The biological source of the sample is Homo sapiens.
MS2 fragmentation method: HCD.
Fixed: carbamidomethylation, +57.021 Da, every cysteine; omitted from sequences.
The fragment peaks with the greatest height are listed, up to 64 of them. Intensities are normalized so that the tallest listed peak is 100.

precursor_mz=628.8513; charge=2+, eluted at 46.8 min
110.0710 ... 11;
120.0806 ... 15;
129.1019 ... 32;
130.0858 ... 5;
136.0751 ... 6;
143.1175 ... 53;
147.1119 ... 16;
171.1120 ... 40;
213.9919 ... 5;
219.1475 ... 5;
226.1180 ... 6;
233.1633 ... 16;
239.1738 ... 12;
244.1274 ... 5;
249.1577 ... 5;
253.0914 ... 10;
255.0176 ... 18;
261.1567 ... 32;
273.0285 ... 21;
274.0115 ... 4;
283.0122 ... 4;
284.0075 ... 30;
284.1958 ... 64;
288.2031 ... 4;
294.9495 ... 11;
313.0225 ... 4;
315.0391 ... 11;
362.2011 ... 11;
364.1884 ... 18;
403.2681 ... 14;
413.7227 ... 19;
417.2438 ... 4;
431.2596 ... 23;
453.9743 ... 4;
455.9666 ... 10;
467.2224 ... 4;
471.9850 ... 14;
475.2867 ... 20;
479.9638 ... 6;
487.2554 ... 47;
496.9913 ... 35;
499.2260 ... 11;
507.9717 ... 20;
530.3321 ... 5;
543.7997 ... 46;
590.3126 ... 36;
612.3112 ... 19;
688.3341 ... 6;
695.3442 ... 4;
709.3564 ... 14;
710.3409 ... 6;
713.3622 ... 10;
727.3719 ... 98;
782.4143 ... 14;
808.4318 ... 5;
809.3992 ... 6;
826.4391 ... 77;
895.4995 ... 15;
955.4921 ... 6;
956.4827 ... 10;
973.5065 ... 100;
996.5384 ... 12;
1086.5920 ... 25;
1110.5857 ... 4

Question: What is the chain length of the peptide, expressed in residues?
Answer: 11 residues long.

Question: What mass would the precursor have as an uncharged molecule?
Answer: That works out to 1255.688 Da: (m/z − 1.00728) × 2.

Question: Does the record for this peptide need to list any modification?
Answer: No reportable modification.

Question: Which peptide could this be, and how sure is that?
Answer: GIIFVHDLTNK (prob. 99%)

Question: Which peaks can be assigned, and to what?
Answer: 147.1119 y1 | 261.1567 y2 | 362.2011 y3 | 475.2867 y4 | 590.3126 y5 | 727.3719 y6 | 364.1884 y6 2+ | 826.4391 y7 | 413.7227 y7 2+ | 973.5065 y8 | 487.2554 y8 2+ | 1086.5920 y9 | 543.7997 y9 2+ | 171.1120 b2 | 284.1958 b3 | 431.2596 b4 | 530.3321 b5 | 782.4143 b7 | 895.4995 b8 | 996.5384 b9 | 1110.5857 b10 | 129.1019 y1-H2O | 130.0858 y1-NH3 | 244.1274 y2-NH3 | 709.3564 y6-H2O | 710.3409 y6-NH3 | 808.4318 y7-H2O | 955.4921 y8-H2O | 956.4827 y8-NH3 | 143.1175 a2 | 403.2681 a4 | 253.0914 internal-HD | 467.2224 internal-HDLT | 499.2260 internal-FVHD | 110.0710 immonium H | 120.0806 immonium F

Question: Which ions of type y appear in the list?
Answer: y1, y2, y3, y4, y5, y6, y7, y8 and y9.

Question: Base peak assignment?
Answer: m/z 973.5065 is due to y8, that is, the last 8 residues (FVHDLTNK), charge 1+.